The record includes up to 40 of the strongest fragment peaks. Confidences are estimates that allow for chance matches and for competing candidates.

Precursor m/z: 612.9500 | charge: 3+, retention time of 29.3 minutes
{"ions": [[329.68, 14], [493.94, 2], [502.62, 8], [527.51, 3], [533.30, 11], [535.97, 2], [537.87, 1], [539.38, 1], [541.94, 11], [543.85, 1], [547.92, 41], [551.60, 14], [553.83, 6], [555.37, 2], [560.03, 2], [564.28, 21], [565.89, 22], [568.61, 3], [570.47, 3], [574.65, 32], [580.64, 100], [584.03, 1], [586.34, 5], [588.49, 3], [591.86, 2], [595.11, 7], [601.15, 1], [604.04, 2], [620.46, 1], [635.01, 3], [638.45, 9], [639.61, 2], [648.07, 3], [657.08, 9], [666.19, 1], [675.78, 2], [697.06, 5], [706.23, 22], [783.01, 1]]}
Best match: [TMT6plex]-THTS[Phospho]PPRAPSS[Phospho]PGR, toss-up, 50%; alternatively [TMT6plex]-T[Phospho]HTSPPRAPSS[Phospho]PGR, long shot, 15%; alternatively [TMT6plex]-THTSPPRAPS[Phospho]S[Phospho]PGR, long shot, 5%; alternatively [TMT6plex]-THT[Phospho]SPPRAPSS[Phospho]PGR, long shot, 5%
Measured neutral mass: 1835.828 Da
Peak identities for the first candidate:
551.60	y10++
635.01	y11++
638.45	b4-H3PO4+
570.47	b8-H2O++
706.23	b11-H3PO4++
502.62	y9++ or y10-H3PO4++
580.64	prec-H3PO4+++
639.61	b4-H3PO4+ isotope

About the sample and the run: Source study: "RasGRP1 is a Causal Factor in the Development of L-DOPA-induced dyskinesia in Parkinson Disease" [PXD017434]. Sample species: Mus musculus. Sample conditions: material: striatum; treatment: L-DOPA; extract: phosphopeptide enrichment (Fe-NTA). Proteolysis: trypsin. Data were collected with CID fragmentation on Orbitrap Fusion. Low-resolution MS/MS; allow 0.5 m/z on fragment masses.